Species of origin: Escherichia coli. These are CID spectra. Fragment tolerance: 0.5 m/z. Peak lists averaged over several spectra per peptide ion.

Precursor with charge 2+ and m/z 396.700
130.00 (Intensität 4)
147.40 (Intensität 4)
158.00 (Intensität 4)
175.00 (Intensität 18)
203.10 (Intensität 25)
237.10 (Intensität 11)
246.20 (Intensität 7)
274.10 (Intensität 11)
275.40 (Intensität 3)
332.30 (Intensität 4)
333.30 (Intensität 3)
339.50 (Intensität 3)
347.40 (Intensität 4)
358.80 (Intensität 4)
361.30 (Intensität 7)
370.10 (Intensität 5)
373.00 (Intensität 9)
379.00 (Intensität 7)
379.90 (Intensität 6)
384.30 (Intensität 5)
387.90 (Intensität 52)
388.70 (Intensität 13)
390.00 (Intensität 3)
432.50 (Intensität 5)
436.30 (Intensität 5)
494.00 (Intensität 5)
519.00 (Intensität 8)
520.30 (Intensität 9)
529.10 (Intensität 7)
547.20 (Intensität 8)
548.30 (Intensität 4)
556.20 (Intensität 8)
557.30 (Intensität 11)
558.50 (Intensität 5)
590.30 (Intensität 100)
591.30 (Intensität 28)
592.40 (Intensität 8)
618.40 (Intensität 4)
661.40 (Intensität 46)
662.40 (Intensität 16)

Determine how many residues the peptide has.
The peptide is 8 residues long.

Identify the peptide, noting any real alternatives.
{"MAASGEVK": "99%"}

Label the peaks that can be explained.
130.00 y1-NH3 | 175.00 a2 | 203.10 b2 | 274.10 b3 | 361.30 b4 | 387.90 precursor-H2O^2+ | 547.20 b6 | 548.30 b6 isotope | 590.30 y6 | 591.30 y6 isotope | 661.40 y7 | 662.40 y7 isotope

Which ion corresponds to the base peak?
The peak at m/z 590.30 is the ion y6, which here means the last 6 residues (ASGEVK), charge 1+.

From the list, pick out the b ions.
b2, b3, b4 and b6.